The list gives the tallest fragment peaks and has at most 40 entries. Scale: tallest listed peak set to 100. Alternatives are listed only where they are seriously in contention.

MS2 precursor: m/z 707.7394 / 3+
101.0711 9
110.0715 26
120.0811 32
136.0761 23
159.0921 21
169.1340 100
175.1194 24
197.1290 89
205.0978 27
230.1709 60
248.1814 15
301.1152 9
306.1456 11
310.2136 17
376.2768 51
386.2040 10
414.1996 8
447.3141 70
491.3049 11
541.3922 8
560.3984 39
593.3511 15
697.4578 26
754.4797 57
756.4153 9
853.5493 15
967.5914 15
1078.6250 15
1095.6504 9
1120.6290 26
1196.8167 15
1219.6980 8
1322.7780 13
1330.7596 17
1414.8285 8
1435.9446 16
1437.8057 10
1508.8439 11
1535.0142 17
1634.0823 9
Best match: FGVPVIADGGIQNVGHIAK[TMT6plex] - 99%
Calculated mass: 2120.1945 Da
Backbone bonds with an ion: 12 of 18
From protein: Inosine-5'-monophosphate dehydrogenase 2 (IMPDH2, P12268)
Protein positions: 357-375
Order not fixed by the main ion series: F1-G2, V3-I6, G9-I11
Interpreted peaks: 376.28 = y1 | 447.31 = y2 | 560.40 = y3 | 697.46 = y4 | 754.48 = y5 | 853.55 = y6 | 967.59 = y7 | 1095.65 = y8 | 1322.78 = y11 | 1437.81 = y12 | 1508.84 = y13 | 205.10 = b2 | 1078.63 = y8-NH3 | 169.13 = VP-CO internal | 197.13 = VP internal | 301.12 = ADGG internal | 310.21 = PVI internal | 101.07 = Imm-Q | 110.07 = Imm-H | 120.08 = Imm-F | 230.17 = whole tag

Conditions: Species of origin: Homo sapiens. The peptides come from proteins digested with trypsin. Recorded on Q Exactive HF-X. Note that fragments of known charge are reported as if singly charged.